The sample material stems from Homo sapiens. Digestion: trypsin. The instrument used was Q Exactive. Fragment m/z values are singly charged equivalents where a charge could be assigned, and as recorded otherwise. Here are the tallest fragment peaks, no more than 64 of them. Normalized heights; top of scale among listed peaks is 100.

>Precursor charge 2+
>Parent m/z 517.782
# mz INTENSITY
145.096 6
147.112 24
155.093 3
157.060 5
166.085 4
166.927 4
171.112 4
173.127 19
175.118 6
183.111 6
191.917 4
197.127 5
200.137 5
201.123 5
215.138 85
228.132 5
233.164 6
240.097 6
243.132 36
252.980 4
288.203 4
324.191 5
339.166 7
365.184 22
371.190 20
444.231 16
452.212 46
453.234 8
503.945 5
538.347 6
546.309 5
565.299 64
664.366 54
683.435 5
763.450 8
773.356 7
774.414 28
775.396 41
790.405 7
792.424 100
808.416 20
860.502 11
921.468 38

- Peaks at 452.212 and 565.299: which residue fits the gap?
  The spacing comes out at 113.087. That corresponds to leucine or isoleucine (L/I), residue mass 113.084.

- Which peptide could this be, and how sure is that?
  LEQVLSSMK
Conf.: high, 99%

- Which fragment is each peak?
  {"y7": 792.424, "a2": 215.138, "y5": 565.299, "y6": 664.366, "y4": 452.212, "y7-17": 775.396, "y8": 921.468, "b2": 243.132, "y7-18": 774.414, "y1": 147.112, "y3": 365.184, "b3": 371.190, "LS-28 internal": 173.127, "b4-17": 453.234, "LS-18 internal": 183.111, "LS internal": 201.123, "QV-28 internal": 200.137, "QV internal": 228.132}

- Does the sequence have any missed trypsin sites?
  Missed cleavages: none.

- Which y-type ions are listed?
  y1, y3, y4, y5, y6, y7 and y8.

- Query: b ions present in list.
  b2 and b3.